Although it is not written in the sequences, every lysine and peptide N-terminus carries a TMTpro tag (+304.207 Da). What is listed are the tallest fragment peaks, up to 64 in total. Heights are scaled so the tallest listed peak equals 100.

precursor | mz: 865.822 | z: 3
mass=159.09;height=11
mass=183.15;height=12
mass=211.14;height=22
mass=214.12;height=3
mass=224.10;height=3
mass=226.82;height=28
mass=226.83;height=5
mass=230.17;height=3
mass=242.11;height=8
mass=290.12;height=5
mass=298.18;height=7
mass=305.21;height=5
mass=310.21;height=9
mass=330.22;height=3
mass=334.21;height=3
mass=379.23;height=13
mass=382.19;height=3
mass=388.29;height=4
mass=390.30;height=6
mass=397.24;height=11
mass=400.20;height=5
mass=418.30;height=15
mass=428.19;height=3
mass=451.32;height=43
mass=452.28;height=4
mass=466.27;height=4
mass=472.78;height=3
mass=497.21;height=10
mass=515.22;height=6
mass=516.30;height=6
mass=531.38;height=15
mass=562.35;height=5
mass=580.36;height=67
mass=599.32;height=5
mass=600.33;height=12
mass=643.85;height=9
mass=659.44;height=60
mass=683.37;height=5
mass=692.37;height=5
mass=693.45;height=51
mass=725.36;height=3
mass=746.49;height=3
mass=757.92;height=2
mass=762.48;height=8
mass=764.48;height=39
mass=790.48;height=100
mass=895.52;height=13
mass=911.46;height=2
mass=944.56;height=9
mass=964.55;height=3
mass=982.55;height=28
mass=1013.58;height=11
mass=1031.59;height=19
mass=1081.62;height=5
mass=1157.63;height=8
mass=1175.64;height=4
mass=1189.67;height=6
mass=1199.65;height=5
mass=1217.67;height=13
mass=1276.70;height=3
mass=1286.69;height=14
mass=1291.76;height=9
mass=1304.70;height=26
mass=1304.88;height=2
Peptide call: LLQMPGSWSPLVSMAIEK, confident
Elemental formula: C106[13C]14H197N23[15N]4O31S2
Bonds covered: 15 of 17
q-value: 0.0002
Protein match: Methylisocitrate lyase (Bd2502, Q6MKA5)
Position in protein: 24-41
Species: Bdellovibrio bacteriovorus
Fragment ions: 159.09 = immonium W | 183.15 = int(PL-CO) | 211.14 = int(PL) | 224.10 = int(PGS-H2O) | 242.11 = int(PGS) | 290.12 = int(SMA) | 298.18 = int(SPL) | 305.21 = whole tag | 310.21 = int(PLV) | 390.30 = a1 | 397.24 = int(SPLV) | 418.30 = b1 | 428.19 = int(PGSW) | 451.32 = y1 | 515.22 = int(PGSWS) | 531.38 = b2 | 562.35 = y2-H2O | 580.36 = y2 | 599.32 = int(PLVSMA) | 659.44 = b3 | 693.45 = y3 | 762.48 = a4 | 764.48 = y4 | 790.48 = b4 | 895.52 = y5 | 944.56 = b6 | 964.55 = y6-H2O | 982.55 = y6 | 1013.58 = b7-H2O | 1031.59 = b7 | 1081.62 = y7 | 1189.67 = a8 | 1199.65 = b8-H2O | 1217.67 = b8 | 1276.70 = a9 | 1286.69 = b9-H2O | 1291.76 = y9 | 1304.70 = b9

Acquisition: Sample: Bdellovibrio bacteriovorus HD100. Digested with trypsin. Mass spectrometer: Orbitrap Fusion Lumos.